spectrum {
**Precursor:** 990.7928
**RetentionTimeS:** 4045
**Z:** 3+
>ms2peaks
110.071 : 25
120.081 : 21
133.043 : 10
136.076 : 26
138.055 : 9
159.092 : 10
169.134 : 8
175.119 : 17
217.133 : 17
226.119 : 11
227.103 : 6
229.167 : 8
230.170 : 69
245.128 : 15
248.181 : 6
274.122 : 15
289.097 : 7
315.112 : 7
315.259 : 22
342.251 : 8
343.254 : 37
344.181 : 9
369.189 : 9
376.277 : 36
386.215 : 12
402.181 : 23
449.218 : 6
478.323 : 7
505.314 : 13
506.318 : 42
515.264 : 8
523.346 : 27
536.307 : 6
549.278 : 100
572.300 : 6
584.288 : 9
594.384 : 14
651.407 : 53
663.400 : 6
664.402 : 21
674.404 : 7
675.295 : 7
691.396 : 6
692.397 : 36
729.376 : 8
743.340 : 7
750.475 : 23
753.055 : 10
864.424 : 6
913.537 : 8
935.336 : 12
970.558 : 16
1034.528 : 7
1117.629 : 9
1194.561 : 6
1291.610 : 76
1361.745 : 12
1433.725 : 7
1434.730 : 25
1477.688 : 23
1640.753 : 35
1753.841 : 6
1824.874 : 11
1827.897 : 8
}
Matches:
* LC[Carbamidomethyl]QLC[Carbamidomethyl]PGC[Carbamidomethyl]GC[Carbamidomethyl]SSTQPFFGYVGAFK[TMT6plex]: 0.99
Chemical formula: C128[13C]4H197N32[15N]O37S4
Mass error: +1.0 ppm
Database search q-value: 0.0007
Observed mass: 2969.357 Da
Residues whose order the peaks leave open: L1-C2, P6-Q14, P15-F16
Assigned peaks:
  120.081 imm(F)
  133.043 imm(C(cam))
  136.076 imm(Y)
  230.170 whole tag
  274.122 b(2)+
  315.112 internal C[Carbamidomethyl]PG
  376.277 y(1)+
  402.181 b(3)+
  449.218 internal PFFG
  506.318 y(2)-NH3+
  515.264 b(4)+
  523.346 y(2)+
  594.384 y(3)+
  651.407 y(4)+
  675.295 b(5)+
  750.475 y(5)+
  913.537 y(6)+
  970.558 y(7)+
  1117.629 y(8)+
  1361.745 y(10)+

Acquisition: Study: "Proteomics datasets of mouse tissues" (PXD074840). Sample from Mus musculus. Proteins were cut into peptides with trypsin. Instrument: Orbitrap Exploris 240, HCD.